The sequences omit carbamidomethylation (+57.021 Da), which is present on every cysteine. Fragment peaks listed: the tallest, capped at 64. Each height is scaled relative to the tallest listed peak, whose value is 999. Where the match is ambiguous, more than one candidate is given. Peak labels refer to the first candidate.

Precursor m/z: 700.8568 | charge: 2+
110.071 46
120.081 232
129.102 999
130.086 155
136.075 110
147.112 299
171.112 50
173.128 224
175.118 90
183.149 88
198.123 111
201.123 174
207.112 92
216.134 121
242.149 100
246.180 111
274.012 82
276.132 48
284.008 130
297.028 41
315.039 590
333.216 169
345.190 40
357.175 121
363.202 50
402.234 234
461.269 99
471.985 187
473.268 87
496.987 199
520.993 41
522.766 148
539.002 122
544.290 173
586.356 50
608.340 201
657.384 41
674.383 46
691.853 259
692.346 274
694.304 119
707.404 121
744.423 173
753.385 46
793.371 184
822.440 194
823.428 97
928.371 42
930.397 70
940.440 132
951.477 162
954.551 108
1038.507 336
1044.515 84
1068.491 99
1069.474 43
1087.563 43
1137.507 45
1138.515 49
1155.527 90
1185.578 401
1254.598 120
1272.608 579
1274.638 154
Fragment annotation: imm(F) = 120.081; y1-H2O = 129.102; y1-NH3 = 130.086; y1 = 147.112; b2-H2O = 198.123; b2 = 216.134; y2 = 246.180; internal-FQ = 276.132; y3 = 333.216; b3-H2O = 345.190; b3 = 363.202; y4 = 461.269; y5 = 608.340; precursor-H2O^2 = 691.853; precursor-NH3^2 = 692.346; b6 = 694.304; y6 = 707.404; b7 = 793.371; y7 = 822.440; b8 = 940.440; y8 = 951.477; y9 = 1038.507; b9 = 1068.491; b10 = 1155.527; y10 = 1185.578; b11 = 1254.598; y11 = 1272.608
Rank 1: KSFSEDVFQSVK
Estimated confidence: confident
Mods: none; Chemical formula: C63H97N15O21; Precursor error: +0.5 ppm; Matched intensity: 57%; Cleavages seen: 11 of 11; Protein match: A-kinase anchor protein 11 (AKAP11, Q9UKA4); Order not shown by the fragments: none

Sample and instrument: The sample was obtained from Homo sapiens. Protein cleavage by trypsin. Fragmented by HCD.